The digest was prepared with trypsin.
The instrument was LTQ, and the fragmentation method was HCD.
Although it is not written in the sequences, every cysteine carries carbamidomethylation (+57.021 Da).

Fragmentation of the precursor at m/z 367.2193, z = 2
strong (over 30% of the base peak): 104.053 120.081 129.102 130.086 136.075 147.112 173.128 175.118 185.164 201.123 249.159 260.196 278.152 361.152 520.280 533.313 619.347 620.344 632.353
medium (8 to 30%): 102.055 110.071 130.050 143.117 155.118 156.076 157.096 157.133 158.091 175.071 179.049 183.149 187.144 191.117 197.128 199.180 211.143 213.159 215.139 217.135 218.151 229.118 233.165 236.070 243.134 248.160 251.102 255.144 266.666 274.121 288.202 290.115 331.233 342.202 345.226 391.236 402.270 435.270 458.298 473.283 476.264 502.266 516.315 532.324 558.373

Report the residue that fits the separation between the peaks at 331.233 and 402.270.
With a residue mass of 71.037, alanine (A) matches the gap of 71.037.

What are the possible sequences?
1) LSMAAIK	0.99

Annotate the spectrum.
147.112: y1; 260.196: y2; 331.233: y3; 402.270: y4; 533.313: y5; 620.344: y6; 201.123: b2; 129.102: y1-H2O; 130.086: y1-NH3; 173.128: a2; 274.121: int. MAA; 290.115: int. SMA; 361.152: int. SMAA; 104.053: imm. M

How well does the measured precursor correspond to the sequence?
The deviation from the calculated m/z of 367.2175 is +5.0 ppm.

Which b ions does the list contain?
b2.